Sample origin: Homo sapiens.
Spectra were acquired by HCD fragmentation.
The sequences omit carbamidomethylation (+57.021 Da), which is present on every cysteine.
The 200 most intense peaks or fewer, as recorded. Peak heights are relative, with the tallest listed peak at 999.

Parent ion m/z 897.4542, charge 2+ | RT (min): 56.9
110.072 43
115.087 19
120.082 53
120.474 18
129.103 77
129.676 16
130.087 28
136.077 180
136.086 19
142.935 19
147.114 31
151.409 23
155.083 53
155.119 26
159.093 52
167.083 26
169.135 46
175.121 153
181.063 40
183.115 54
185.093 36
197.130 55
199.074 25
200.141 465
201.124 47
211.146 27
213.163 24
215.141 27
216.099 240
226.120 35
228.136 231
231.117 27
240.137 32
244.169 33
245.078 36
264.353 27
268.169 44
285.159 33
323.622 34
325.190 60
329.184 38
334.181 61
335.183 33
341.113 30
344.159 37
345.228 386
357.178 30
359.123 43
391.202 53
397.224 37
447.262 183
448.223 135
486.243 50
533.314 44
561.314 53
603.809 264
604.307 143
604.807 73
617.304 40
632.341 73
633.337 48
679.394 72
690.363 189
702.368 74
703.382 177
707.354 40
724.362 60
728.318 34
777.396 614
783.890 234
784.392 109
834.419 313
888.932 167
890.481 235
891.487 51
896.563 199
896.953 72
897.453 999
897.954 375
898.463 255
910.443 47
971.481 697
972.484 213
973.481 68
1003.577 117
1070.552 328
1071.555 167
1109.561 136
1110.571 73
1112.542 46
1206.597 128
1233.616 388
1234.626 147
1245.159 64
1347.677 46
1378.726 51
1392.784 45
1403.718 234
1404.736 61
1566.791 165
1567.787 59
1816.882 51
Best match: NIYGLYVHMATADGLR [0.90]
Modifications: none | Calculated mass: 1792.8930 Da | Share of listed intensity explained: 47% | Bond coverage: 11 of 15 | Protein: Neutral alpha-glucosidase AB (GANAB, Q14697) | Position in protein: 573-588 | Neutral mass: 1792.894 Da | Order not shown by the fragments: N1-I2, T11-D13, G14-L15
Fragment assignments:
  110.072 H immonium
  136.077 Y immonium
  175.121 y1
  200.141 a2
  228.136 b2
  334.181 internal IYG
  345.228 y3
  357.178 internal ADGL
  391.202 b3
  447.262 internal IYGL
  448.223 b4
  486.243 y9++
  533.314 a5
  561.314 b5
  617.304 y11++
  632.341 y6
  702.368 y13++
  703.382 y7
  707.354 b6-NH3
  724.362 b6
  783.890 y14++
  784.392 y14++ 13C
  834.419 y8
  971.481 y9
  972.484 y9 13C
  973.481 y9 13C2
  1070.552 y10
  1071.555 y10 13C
  1233.616 y11
  1234.626 y11 13C
  1403.718 y13
  1566.791 y14
  1567.787 y14 13C